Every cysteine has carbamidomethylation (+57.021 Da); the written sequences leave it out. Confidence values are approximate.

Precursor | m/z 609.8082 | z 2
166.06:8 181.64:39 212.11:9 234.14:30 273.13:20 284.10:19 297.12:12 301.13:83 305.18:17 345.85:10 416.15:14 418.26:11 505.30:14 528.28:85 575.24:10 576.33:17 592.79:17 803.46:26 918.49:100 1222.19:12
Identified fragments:
- 234.14: y2+
- 305.18: y3+
- 505.30: y5+
- 576.33: y6+
- 803.46: y8+
- 918.49: y9+
- 528.28: y10++
- 301.13: b2+
- 416.15: b3+
- 273.13: a2+
Best match: YHDNLASLASK 0.99
Theoretical neutral mass: 1217.6041 Da; Precursor error: -1.8 ppm; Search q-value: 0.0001; Protein match: Phosphatidylinositol 4,5-bisphosphate-binding protein SLM2 (SLM2, P53955); Stretches of unproven order: N4-L5, S7-L8, S10-K11

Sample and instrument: The sample was sourced from Saccharomyces cerevisiae. Vacuole isolation from stationary-phase cells; digestion with the Preomics iST kit; label-free DDA on an Orbitrap Eclipse with FAIMS (-45/-65 V); Proteome Discoverer search against UniProt yeast, 1% FDR. The sample: strain: BY4741; material: isolated vacuoles; genotype: vps35 deletion; time: stationary phase. The digestion used trypsin. Precursors were fragmented using HCD; instrument: Orbitrap Eclipse.